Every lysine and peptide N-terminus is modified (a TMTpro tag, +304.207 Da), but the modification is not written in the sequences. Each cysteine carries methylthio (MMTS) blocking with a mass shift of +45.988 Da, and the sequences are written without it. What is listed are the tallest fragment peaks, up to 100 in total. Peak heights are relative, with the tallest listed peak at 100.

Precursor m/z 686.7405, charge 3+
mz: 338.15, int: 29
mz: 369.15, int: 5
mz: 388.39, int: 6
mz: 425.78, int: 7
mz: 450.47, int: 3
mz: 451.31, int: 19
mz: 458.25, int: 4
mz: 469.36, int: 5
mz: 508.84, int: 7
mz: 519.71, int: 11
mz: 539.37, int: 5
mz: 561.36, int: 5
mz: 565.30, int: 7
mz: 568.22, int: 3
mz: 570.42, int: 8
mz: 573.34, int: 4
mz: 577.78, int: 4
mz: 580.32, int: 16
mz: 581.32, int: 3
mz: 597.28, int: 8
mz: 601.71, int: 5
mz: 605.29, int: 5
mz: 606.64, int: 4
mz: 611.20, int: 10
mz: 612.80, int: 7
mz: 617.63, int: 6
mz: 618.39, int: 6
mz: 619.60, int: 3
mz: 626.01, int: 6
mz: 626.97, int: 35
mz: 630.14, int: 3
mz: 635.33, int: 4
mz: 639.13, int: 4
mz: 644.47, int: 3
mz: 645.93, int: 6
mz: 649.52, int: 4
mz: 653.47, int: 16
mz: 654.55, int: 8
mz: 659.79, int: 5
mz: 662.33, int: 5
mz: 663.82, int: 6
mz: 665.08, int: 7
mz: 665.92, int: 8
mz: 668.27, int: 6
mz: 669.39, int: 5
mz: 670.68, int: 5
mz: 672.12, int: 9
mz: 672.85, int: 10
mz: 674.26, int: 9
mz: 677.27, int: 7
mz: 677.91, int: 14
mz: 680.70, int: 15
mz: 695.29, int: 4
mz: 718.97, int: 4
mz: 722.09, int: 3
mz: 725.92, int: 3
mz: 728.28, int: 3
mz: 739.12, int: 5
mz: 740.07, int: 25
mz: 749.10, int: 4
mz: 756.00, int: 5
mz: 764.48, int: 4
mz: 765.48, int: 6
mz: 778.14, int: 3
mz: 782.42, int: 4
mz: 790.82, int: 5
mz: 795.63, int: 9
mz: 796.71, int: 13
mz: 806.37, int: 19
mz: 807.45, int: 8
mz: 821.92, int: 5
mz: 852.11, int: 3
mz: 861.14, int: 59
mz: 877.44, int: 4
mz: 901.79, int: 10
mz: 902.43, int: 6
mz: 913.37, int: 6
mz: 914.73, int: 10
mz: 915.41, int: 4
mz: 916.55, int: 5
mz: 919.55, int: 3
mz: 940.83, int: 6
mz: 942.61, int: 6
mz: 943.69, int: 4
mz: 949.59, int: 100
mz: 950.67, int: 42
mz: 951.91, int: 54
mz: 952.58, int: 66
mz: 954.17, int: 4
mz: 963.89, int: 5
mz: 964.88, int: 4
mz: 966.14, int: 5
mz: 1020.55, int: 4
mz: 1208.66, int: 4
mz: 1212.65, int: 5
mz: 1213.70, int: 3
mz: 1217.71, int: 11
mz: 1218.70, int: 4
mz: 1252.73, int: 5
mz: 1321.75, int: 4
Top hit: KLSTTLPEIEYR [very high]
Mods: only the fixed ones
Matched intensity: 28%
Bonds covered: 8 of 11
Protein match: Macoilin (MACO1, Q8N5G2)
Residues: 242-253
Species: Homo sapiens
Residues the ladder does not order: S3-T4, P7-E8, Y11-R12
Ion assignments: b10 2+ at 861.14, b6 2+ at 626.97, y2 at 338.15, b8 2+ at 740.07, y7-H2O 2+ at 451.31, y6 at 806.37, y4 at 580.32, prec-H2O 3+ at 680.70, b9 2+ at 796.71, b4 2+ at 519.71, b5 2+ at 570.42, y6 M+1 at 807.45, b6 at 1252.73, y10 at 1208.66, y11 at 1321.75, y4 M+1 at 581.32

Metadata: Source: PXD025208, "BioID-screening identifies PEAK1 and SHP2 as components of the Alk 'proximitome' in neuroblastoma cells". The sample was taken from Homo sapiens. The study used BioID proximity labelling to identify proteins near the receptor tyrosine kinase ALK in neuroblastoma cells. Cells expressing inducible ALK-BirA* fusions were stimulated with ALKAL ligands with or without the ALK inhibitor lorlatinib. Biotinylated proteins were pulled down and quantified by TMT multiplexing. Experimental condition: strain: neuroblastoma cell line expressing inducible ALK-BirA*; material: cells; extract: streptavidin pull-down of biotinylated proteins. Proteins were subjected to digestion with trypsin. Spectra from Orbitrap Fusion Lumos, fragmentation method CID. Fragment tolerance: 0.5 m/z.